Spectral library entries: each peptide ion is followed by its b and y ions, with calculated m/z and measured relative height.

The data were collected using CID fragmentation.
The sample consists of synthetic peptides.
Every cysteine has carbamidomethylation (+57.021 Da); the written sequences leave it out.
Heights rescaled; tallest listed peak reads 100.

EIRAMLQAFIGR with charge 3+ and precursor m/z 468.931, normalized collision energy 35
173.1159 / 1% "y3++"
175.1190 / 2% "y1"
232.1404 / 25% "y2"
243.1339 / 3% "b2"
246.6501 / 15% "y4++"
282.1686 / 13% "y5++"
345.2245 / 46% "y3"
346.1979 / 29% "y6++"
357.7020 / 18% "b6++"
399.2350 / 3% "b3"
402.7400 / 22% "y7++"
421.7313 / 48% "b7++"
457.2498 / 57% "b8++"
492.2929 / 88% "y4"
530.7841 / 24% "b9++"
563.3300 / 100% "y5"
581.8293 / 11% "y10++"
587.3260 / 11% "b10++"
601.3126 / 9% "b5"
638.3713 / 1% "y11++"
691.3886 / 15% "y6"
714.3967 / 8% "b6"
842.4553 / 3% "b7"
913.4924 / 4% "b8"

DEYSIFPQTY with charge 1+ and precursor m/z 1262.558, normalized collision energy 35
408.1401 / 1% "b3"
508.2402 / 100% "y4"
608.2562 / 3% "b5"
655.3086 / 69% "y5"
755.3246 / 16% "b6"
768.3926 / 5% "y6"
852.3774 / 2% "b7"
855.4247 / 6% "y7"
980.4360 / 7% "b8"
1018.4880 / 7% "y8"
1081.4836 / 39% "b9"

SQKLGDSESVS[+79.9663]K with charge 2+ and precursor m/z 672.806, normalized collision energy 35
216.0979 / 18% "b2"
314.1112 / 17% "y2"
315.1663 / 7% "b6++"
344.1928 / 23% "b3"
413.1796 / 6% "y3"
416.1602 / 3% "y7++"
444.6710 / 2% "y8++"
457.2769 / 59% "b4"
466.7196 / 11% "b9++"
500.2116 / 21% "y4"
501.2130 / 8% "y9++"
514.2984 / 16% "b5"
516.2538 / 100% "b10++"
565.2605 / 37% "y10++"
599.7530 / 24% "b11++"
629.2542 / 93% "y5"
716.2863 / 43% "y6"
831.3132 / 9% "y7"
845.4000 / 16% "b8"
888.3347 / 33% "y8"
932.4319 / 5% "b9"
1001.4187 / 44% "y9"
1031.5004 / 56% "b10"
1129.5137 / 13% "y10"
1198.4988 / 12% "b11"

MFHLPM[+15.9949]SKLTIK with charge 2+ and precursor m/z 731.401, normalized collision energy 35
361.2445 / 4% "y3"
416.1751 / 53% "b3"
467.2755 / 2% "y8++"
474.3286 / 5% "y4"
523.8176 / 2% "y9++"
529.2592 / 40% "b4"
551.2828 / 4% "b9++"
592.3470 / 46% "y10++"
602.4236 / 12% "y5"
626.3119 / 5% "b5"
658.3487 / 16% "b11++"
665.8812 / 11% "y11++"
689.4556 / 7% "y6"
773.3473 / 2% "b6"
836.4910 / 2% "y7"
860.3793 / 2% "b7"
933.5438 / 100% "y8"
988.4743 / 4% "b8"
1046.6278 / 18% "y9"
1101.5583 / 2% "b9"
1183.6868 / 2% "y10"
1202.6061 / 4% "b10"
1315.6901 / 7% "b11"

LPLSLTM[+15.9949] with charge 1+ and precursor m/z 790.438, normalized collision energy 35
267.1009 / 15% "y2"
324.2282 / 7% "b3"
380.1850 / 11% "y3"
411.2602 / 30% "b4"
467.2170 / 25% "y4"
524.3442 / 59% "b5"
580.3011 / 14% "y5"
625.3920 / 100% "b6"
677.3538 / 33% "y6"

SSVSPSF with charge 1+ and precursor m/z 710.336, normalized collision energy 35
253.1183 / 6% "y2"
350.1711 / 100% "y3"
361.1718 / 4% "b4"
437.2031 / 26% "y4"
458.2245 / 3% "b5"
536.2715 / 5% "y5"
545.2566 / 12% "b6"

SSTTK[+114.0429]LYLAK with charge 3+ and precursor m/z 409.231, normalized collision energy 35
147.1128 / 13% "y1"
175.0713 / 15% "b2"
218.1499 / 14% "y2"
247.6523 / 19% "y4++"
276.1190 / 2% "b3"
304.1943 / 11% "y5++"
310.1559 / 17% "b5++"
331.2340 / 60% "y3"
366.6980 / 31% "b6++"
377.1667 / 10% "b4"
425.2633 / 17% "y6++"
448.2296 / 25% "b7++"
475.7871 / 25% "y7++"
494.2973 / 100% "y4"
504.7717 / 7% "b8++"
526.3110 / 84% "y8++"
540.2902 / 9% "b9++"
569.8270 / 10% "y9++"
607.3813 / 36% "y5"
619.3046 / 9% "b5"
732.3887 / 8% "b6"
849.5193 / 1% "y6"
895.4520 / 1% "b7"

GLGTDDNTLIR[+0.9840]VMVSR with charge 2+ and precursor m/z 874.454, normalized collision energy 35
262.1510 / 12% "y2"
329.1819 / 5% "b4"
361.2194 / 32% "y3"
444.2089 / 6% "b5"
492.2599 / 97% "y4"
559.2358 / 8% "b6"
591.3283 / 67% "y5"
652.8532 / 3% "y11++"
673.2787 / 6% "b7"
694.3480 / 7% "b13++"
710.3666 / 1% "y12++"
743.8821 / 8% "b14++"
748.4134 / 100% "y6"
760.8905 / 9% "y13++"
774.3264 / 45% "b8"
787.3981 / 6% "b15++"
789.4012 / 17% "y14++"
845.9432 / 11% "y15++"
861.4975 / 61% "y7"
887.4105 / 6% "b9"
974.5815 / 30% "y8"
1000.4946 / 47% "b10"
1075.6293 / 19% "y9"
1157.5797 / 17% "b11"
1189.6721 / 23% "y10"
1256.6481 / 31% "b12"
1304.6991 / 19% "y11"
1387.6886 / 24% "b13"
1419.7261 / 14% "y12"
1486.7570 / 24% "b14"
1520.7737 / 2% "y13"
1573.7891 / 8% "b15"

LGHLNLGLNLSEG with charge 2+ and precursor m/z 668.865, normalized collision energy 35
205.0819 / 3% "y2"
292.1139 / 18% "y3"
308.1717 / 1% "b3"
324.6950 / 2% "b6++"
405.1980 / 14% "y4"
409.7478 / 8% "b8++"
421.2558 / 3% "b4"
466.7693 / 4% "b9++"
519.2409 / 24% "y5"
523.3113 / 31% "b10++"
535.2987 / 23% "b5"
566.8273 / 30% "b11++"
583.8118 / 29% "y11++"
612.3226 / 10% "y12++"
631.3486 / 100% "b12++"
632.3250 / 13% "y6"
648.3828 / 45% "b6"
689.3464 / 12% "y7"
705.4042 / 8% "b7"
802.4305 / 13% "y8"
818.4883 / 39% "b8"
916.4734 / 4% "y9"
932.5312 / 24% "b9"
1029.5575 / 5% "y10"
1045.6152 / 55% "b10"
1132.6473 / 36% "b11"
1166.6165 / 2% "y11"